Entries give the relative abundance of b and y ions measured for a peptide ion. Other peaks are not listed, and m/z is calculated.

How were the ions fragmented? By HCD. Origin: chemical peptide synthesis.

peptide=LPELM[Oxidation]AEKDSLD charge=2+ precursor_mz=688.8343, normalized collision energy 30
134.045	6	y1
211.144	20	b2
247.129	12	y2
334.161	2	y3
340.187	42	b3
449.188	1	y4
453.271	10	b4
464.744	2	b8^2
519.245	2	y9^2
522.258	8	b9^2
565.774	20	b10^2
577.283	13	y5
600.306	31	b5
622.316	8	b11^2
632.292	100	y11^2
671.343	5	b6
706.325	9	y6
777.362	18	y7
800.386	9	b7
924.398	16	y8
928.481	4	b8
1037.482	14	y9
1043.508	5	b9
1130.540	8	b10
1166.525	10	y10
1263.577	5	y11

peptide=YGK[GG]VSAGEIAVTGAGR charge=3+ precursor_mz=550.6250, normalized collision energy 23
175.119	1	y1
221.092	1	b2
231.127	4	y5^2
232.140	3	y2
280.661	9	y6^2
303.178	6	y3
316.180	4	y7^2
360.199	61	y4
372.722	7	y8^2
453.719	18	b8^2
461.247	100	y5
463.230	5	b3
510.261	33	b9^2
545.780	47	b10^2
560.315	78	y6
562.298	10	b4
595.314	14	b11^2
631.352	73	y7
645.838	18	b12^2
649.330	4	b5
674.349	2	b13^2
715.392	2	y14^2
720.367	7	b6
743.902	1	y15^2
744.436	9	y8
777.389	3	b7
906.432	59	b8
1019.516	15	b9
1090.553	23	b10
1189.621	3	b11

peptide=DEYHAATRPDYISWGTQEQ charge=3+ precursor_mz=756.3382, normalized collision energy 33
147.076	100	y1
245.077	12	b2
276.119	12	y2
404.178	3	y3
472.715	1	b8^2
545.199	20	b4
562.247	2	y5
578.755	20	b10^2
616.236	14	b5
660.286	25	b11^2
687.273	5	b6
716.828	17	b12^2
760.344	29	b13^2
853.384	3	b14^2
881.895	11	b15^2
944.422	5	b8
1156.502	7	b10
1319.565	3	b11

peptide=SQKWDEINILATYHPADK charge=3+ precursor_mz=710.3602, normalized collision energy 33
147.113	11	y1
216.098	22	b2
262.140	14	y2
333.177	6	y3
344.193	6	b3
365.680	2	y6^2
387.674	4	b6^2
416.203	5	y7^2
430.230	100	y4
444.217	5	b7^2
451.722	6	y8^2
501.238	15	b8^2
508.264	5	y9^2
530.272	8	b4
557.780	9	b9^2
567.289	22	y5
614.322	1	b10^2
645.299	9	b5
700.364	2	b12^2
730.352	15	y6
774.342	25	b6
831.400	31	y7
887.426	19	b7
902.437	68	y8
957.491	3	y16^2
1001.469	39	b8
1015.521	39	y9
1114.553	13	b9
1128.605	6	y10
1242.648	6	y11

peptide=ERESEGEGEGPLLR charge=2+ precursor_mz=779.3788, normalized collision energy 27
175.119	24	y1
286.151	8	b2
415.194	6	b3
498.340	2	y4
555.361	59	y5
579.239	2	b11^2
631.268	22	b5
635.781	2	b12^2
684.404	2	y6
692.323	3	b13^2
714.857	100	y13^2
741.425	36	y7
817.332	27	b7
927.489	31	y9
1003.396	45	b9
1056.532	7	y10
1060.418	6	b10
1143.564	9	y11
1270.555	6	b12
1272.607	12	y12
1383.639	12	b13

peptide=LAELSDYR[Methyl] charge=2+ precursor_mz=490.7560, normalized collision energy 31
185.128	65	b2
189.135	10	y1
277.632	4	y4^2
314.171	26	b3
334.174	2	y5^2
352.198	100	y2
427.255	2	b4
467.225	11	y3
554.257	53	y4
667.341	54	y5
796.384	82	y6
867.421	53	y7

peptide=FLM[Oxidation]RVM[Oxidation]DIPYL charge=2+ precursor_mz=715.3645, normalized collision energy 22
295.165	3	y2
392.218	86	y3
463.217	2	b7^2
505.302	2	y4
519.759	11	b8^2
568.286	19	b9^2
649.817	17	b10^2
663.365	2	b5
810.400	2	b6
925.427	8	b7
1038.511	100	b8
1169.569	2	y9
1298.627	2	b10

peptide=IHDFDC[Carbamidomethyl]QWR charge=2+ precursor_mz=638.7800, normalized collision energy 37
175.119	19	y1
251.150	43	b2
361.198	5	y2
366.177	11	b3
489.257	3	y3
582.238	34	y8^2
649.287	46	y4
764.314	13	y5
911.383	52	y6
1026.410	100	y7
1163.469	4	y8

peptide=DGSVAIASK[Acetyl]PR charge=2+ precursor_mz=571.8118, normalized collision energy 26
260.088	22	b3
272.172	16	y2
359.156	10	b4
430.193	31	b5
442.277	17	y3
529.309	42	y4
543.277	9	b6
600.346	100	y5
713.430	67	y6
784.468	87	y7

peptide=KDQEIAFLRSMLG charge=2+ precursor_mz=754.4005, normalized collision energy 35
189.123	9	y2
244.129	29	b2
372.188	11	b3
501.230	13	b4
551.306	8	b9^2
563.297	18	y5
594.822	7	b10^2
614.314	13	b5
660.342	13	b11^2
676.381	23	y6
685.352	7	b6
716.884	9	b12^2
823.449	43	y7
832.420	4	b7
894.487	100	y8
945.504	3	b8
1007.571	52	y9
1136.613	30	y10
1264.672	24	y11
1319.678	2	b11
1379.699	26	y12

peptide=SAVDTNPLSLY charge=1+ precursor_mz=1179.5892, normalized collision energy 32
159.076	9	b2
258.145	9	b3
373.172	13	b4
382.197	10	y3
474.219	21	b5
588.262	32	b6
592.334	100	y5
685.315	15	b7
706.377	13	y6
798.399	13	b8

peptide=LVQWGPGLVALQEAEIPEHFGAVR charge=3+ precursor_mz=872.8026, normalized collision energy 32
175.119	7	y1
213.160	25	b2
274.187	2	y2
341.218	48	b3
343.690	5	y6^2
345.224	2	y3
402.246	11	y4
456.738	17	y8^2
513.280	7	y9^2
527.298	6	b4
549.314	11	y5
584.319	9	b5
613.320	3	y11^2
677.841	2	y12^2
681.372	3	b6
686.373	13	y6
738.393	4	b7
741.870	3	y13^2
798.412	4	y14^2
815.416	4	y7
833.931	7	y15^2
851.477	3	b8
883.465	7	y16^2
912.469	100	y8
940.007	1	y17^2
950.546	2	b9
968.518	2	y18^2
1017.044	15	y19^2
1021.583	2	b10
1025.553	16	y9
1045.555	12	y20^2
1138.595	7	y21^2
1154.595	12	y10
1225.632	16	y11
1354.675	13	y12
1482.734	12	y13
1595.818	7	y14
1666.855	9	y15
1765.923	3	y16

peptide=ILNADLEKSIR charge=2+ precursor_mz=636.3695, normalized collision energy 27
175.119	7	y1
227.175	31	b2
288.203	2	y2
341.218	17	b3
375.235	11	y3
412.255	6	b4
430.745	4	y7^2
466.264	9	y8^2
503.330	13	y4
523.285	100	y9^2
527.282	8	b5
579.828	71	y10^2
632.373	16	y5
640.366	2	b6
745.457	18	y6
769.409	2	b7
860.484	26	y7
931.521	23	y8
1045.564	60	y9
1158.648	4	y10